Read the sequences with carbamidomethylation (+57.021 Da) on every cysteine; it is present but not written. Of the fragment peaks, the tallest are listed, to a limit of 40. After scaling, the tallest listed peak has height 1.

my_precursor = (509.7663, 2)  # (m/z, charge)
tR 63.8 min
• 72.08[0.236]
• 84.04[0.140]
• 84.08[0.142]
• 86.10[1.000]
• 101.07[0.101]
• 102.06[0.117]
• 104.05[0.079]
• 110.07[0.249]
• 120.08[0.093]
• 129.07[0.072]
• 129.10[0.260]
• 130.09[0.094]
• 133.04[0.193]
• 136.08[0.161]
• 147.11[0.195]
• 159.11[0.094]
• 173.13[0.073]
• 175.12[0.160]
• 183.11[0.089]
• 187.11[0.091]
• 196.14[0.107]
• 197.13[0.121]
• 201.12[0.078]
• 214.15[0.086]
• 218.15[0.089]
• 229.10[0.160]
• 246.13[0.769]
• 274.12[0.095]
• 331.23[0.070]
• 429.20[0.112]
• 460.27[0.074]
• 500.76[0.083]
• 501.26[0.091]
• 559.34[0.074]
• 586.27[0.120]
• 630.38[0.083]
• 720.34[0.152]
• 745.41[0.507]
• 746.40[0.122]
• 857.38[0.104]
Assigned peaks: 147.11 [y1 +K], 218.15 [y2 +A], 331.23 [y3 +L], 460.27 [y4 +E], 559.34 [y5 +V], 630.38 [y6 +A], 745.41 [y7 +D], 274.12 [b2 +CL], 129.10 [y1-H2O], 130.09 [y1-NH3], 201.12 [y2-NH3], 133.04 [a1], 246.13 [a2], 500.76 [precursor-H2O^2], 501.26 [precursor-NH3^2], 72.08 [V immonium], 84.04 [E-H2O immonium], 84.08 [K-NH3 immonium], 86.10 [L/I immonium], 102.06 [E immonium]
Top hit: CLDAVELAK
Certainty: secure, 99%
Modifications: only the fixed ones; Precursor mass error: +1.5 ppm; Cleavages seen: 7 of 8; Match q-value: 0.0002; Order taken from the database: C1-L2

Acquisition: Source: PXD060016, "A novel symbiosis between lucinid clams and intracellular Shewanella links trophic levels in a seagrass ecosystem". Experimental condition: organism: Loripes orbiculatus with symbionts (Candidatus Thiodiazotropha taylori, Shewanella sp.); material: gill tissue; setting: intertidal seagrass sediment. Proteolysis was carried out with trypsin. Tandem mass spectra were obtained on Q Exactive HF by means of HCD fragmentation.